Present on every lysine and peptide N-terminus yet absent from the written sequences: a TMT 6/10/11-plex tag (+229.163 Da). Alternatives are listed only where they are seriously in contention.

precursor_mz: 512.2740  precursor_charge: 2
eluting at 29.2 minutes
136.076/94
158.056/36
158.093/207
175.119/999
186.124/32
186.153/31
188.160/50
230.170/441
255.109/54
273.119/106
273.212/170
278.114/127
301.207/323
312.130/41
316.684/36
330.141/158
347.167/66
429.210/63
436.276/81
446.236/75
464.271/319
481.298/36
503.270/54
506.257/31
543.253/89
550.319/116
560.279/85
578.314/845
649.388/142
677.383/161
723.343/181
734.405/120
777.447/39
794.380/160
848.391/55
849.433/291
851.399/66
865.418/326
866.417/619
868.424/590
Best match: AYNVGDR (99%)
Modified residues: only the fixed ones
Chemical formula: C41[13C]4H71N12[15N]O14
Bonds covered: 6 of 6
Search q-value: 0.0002
Source protein: ABC-type glutathione-S-conjugate transporter (MRP, Q7KTC0)
Position in protein: 1184-1190
Order taken from the database: none
Labelled peaks:
| m/z | ion |
|---|---|
| 175.119 | y1 |
| 578.314 | b3 |
| 230.170 | whole tag |
| 301.207 | b1 |
| 464.271 | b2 |
| 849.433 | b6 |
| 158.093 | y1-NH3 |
| 723.343 | y6 |
| 273.212 | a1 |
| 677.383 | b4 |
| 330.141 | y3-NH3 |
| 649.388 | a4 |
| 278.114 | YN internal |
| 734.405 | b5 |
| 550.319 | a3 |
| 273.119 | y2-NH3 |
| 136.076 | imm(Y) |
| 543.253 | y5-NH3 |
| 560.279 | y5 |
| 436.276 | a2 |
| 446.236 | y4 |
| 347.167 | y3 |
| 429.210 | y4-NH3 |
| 503.270 | prec-H2O(2+) |

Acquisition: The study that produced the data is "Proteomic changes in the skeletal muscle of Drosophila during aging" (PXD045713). The sample derives from Drosophila melanogaster. Sample details: run type: fraction series; strain: w1118; material: thorax (skeletal muscle), male; mixed conditions: age 1 week and 8 weeks; fraction: 10. Cleaved with trypsin. Run on Orbitrap Fusion, fragmented with HCD.